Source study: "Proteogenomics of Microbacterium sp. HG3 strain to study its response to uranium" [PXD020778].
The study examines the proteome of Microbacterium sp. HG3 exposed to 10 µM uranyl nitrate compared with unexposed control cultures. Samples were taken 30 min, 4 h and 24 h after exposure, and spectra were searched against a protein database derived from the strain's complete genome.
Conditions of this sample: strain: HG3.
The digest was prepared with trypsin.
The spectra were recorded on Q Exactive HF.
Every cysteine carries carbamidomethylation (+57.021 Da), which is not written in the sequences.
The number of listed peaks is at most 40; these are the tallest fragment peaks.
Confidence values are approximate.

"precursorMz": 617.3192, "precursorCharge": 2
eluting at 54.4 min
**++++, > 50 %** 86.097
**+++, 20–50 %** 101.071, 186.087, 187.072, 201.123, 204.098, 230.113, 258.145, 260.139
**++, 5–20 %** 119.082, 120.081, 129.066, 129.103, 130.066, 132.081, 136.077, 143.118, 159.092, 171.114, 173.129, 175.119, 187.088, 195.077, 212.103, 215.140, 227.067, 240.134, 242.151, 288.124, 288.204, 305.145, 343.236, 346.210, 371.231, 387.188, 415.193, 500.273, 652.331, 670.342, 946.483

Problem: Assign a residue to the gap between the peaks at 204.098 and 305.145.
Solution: Observed difference: 101.047. Matching residue: threonine (T). Residue mass: 101.048.

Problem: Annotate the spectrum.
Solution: 204.10 [y2 +QG]; 305.15 [y3 +T]; 201.12 [b2 +IS]; 258.15 [b3 +G]; 371.23 [b4 +I]; 500.27 [b5 +E]; 186.09 [y2-18]; 187.07 [y2-17]; 415.19 [y4-18]; 240.13 [b3-18]; 670.34 [b7-18]; 173.13 [a2]; 343.24 [a4]; 143.12 [internal GI-28]; 171.11 [internal GI]; 212.10 [internal QT-18]; 215.14 [internal TL]; 230.11 [internal QT]; 242.15 [internal LQ]; 387.19 [internal SGIE]; 86.10 [Imm-L/I]; 101.07 [Imm-Q]

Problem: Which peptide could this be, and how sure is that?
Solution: {"ISGIESTLQTQG": 0.99}

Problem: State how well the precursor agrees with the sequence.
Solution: The error is -0.8 ppm, given a calculated m/z of 617.3197.

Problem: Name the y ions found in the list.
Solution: y2 and y3.

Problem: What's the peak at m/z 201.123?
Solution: The peak at m/z 201.123 belongs to b2, i.e. the first 2 residues (IS), charge 1+.